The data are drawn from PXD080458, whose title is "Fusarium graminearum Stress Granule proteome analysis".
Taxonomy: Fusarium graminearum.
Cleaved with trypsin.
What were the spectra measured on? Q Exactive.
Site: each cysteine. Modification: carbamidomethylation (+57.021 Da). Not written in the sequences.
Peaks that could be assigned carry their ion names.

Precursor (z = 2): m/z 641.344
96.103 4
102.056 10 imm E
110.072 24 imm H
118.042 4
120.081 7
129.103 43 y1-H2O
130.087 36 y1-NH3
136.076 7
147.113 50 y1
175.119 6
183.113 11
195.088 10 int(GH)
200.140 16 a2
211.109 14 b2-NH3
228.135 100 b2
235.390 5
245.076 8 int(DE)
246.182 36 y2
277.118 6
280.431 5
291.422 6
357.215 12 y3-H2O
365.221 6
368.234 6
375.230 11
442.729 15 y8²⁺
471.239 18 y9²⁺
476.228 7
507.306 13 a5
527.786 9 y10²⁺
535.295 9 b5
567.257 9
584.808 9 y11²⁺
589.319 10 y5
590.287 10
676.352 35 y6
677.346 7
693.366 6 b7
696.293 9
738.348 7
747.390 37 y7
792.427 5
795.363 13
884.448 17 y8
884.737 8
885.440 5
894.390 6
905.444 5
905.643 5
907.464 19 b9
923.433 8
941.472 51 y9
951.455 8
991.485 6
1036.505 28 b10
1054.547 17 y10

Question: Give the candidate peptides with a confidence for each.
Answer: LNIGHASVDEVK (0.99)

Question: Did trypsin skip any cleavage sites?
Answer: Zero missed sites.